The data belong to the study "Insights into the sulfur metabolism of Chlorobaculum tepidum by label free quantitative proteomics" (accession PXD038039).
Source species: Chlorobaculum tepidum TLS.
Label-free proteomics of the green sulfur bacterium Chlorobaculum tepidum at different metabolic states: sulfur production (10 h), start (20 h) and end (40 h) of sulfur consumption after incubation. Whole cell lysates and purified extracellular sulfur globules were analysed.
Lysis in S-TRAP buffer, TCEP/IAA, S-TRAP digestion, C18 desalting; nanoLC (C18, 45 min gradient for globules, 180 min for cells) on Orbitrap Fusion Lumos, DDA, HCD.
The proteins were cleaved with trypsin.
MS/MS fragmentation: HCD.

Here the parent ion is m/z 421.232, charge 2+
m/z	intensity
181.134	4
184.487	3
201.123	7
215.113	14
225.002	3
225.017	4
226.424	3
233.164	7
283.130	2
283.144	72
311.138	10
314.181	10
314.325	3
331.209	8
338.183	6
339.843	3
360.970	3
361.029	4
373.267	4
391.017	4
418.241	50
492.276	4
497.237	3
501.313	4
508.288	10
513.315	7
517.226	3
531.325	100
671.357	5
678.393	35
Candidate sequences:
1. YFLSVGR (0.99)
Chemical formula: C40H60N10O10
Bond coverage: 4 of 6
Protein: Oxidoreductase, short chain dehydrogenase/reductase family (CT1771, Q8KBL5)
Peak assignments:
181.134	4	?
184.487	3	?
201.123	7	LS internal
215.113	14	y2-NH3
225.002	3	?
225.017	4	?
226.424	3	?
233.164	7	?
283.130	2	?
283.144	72	a2
311.138	10	b2
314.181	10	y3-NH3
314.325	3	?
331.209	8	y3
338.183	6	?
339.843	3	?
360.970	3	?
361.029	4	?
373.267	4	?
391.017	4	?
418.241	50	y4
492.276	4	?
497.237	3	?
501.313	4	?
508.288	10	?
513.315	7	y5-H2O
517.226	3	?
531.325	100	y5
671.357	5	?
678.393	35	y6